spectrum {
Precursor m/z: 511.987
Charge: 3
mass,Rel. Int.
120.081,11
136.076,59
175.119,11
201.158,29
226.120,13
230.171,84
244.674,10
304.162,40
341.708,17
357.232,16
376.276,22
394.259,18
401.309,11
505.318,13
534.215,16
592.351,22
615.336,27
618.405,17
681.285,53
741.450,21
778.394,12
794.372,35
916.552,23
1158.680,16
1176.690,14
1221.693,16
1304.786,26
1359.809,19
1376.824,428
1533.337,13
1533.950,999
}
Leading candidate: (+229.16)-AK(+229.16)EELEK(+229.16) [90%]
Mods: a TMT 6/10/11-plex tag on the N-terminus, a TMT 6/10/11-plex tag on K2 and a TMT 6/10/11-plex tag on K7
Calculated monoisotopic mass: 1532.9382 Da
Explained intensity: 56%
Bond coverage: 4 of 6
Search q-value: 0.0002
Protein: MICOS complex subunit Mic60 (Immt, Q8CAQ8)
Location: 297-303
Taxon: Mus musculus
Observed mass: 1532.939 Da
Identified fragments:
1533.95 precursor
230.17 cleaved tag
916.55 b4
376.28 y1
394.26 b3^2+
618.41 y3
1158.68 b6
505.32 y2

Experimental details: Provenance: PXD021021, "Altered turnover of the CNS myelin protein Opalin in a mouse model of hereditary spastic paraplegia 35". The sample comes from Mus musculus. Conditions of this sample: material: brain myelin; mixed conditions: wild type and FA2H knockout at 6, 13 and 17 months. The proteins had been digested by trypsin. MS instrument: LTQ Orbitrap Velos. The peak lists were processed by MaxQuant, which moves fragments of known charge to their 1+ m/z.